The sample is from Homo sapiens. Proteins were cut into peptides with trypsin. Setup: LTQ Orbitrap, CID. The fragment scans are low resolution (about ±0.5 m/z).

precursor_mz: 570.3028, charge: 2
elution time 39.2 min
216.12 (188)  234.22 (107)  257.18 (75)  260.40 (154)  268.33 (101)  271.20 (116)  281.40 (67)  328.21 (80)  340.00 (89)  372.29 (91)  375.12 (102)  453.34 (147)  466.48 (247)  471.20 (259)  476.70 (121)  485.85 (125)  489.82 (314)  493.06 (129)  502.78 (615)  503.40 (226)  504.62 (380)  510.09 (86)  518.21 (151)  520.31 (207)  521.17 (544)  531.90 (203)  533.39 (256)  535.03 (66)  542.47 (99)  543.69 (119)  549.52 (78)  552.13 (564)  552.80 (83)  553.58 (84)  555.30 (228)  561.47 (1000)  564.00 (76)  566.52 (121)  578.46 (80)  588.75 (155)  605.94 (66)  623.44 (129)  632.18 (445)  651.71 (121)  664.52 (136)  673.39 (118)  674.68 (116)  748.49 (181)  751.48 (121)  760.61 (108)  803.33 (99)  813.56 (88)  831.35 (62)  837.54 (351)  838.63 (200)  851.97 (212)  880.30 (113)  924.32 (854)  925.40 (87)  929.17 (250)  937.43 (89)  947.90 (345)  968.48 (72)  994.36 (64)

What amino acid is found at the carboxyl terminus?
K = lysine.

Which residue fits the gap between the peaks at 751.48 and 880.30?
Observed difference: 128.82. Matching residue: glutamate (E). Residue mass: 129.04.

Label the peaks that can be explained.
216.12 → b2
260.40 → y2
372.29 → b4-18 or y3-17
471.20 → b5-18
552.13 → y4
561.47 → p-18^2
751.48 → b7
837.54 → y7
838.63 → y7 isotope
880.30 → b8
924.32 → y8
925.40 → y8 isotope

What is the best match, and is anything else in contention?
1. SQSSVVYEIK [0.98]

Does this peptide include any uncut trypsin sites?
No site was missed.

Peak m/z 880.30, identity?
m/z 880.30: b8, the first 8 residues (SQSSVVYE), charge 1+.

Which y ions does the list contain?
y2, y4, y7 and y8.

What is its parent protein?
Protocadherin Fat 1 (FAT1, Q14517), residues 1693 to 1702.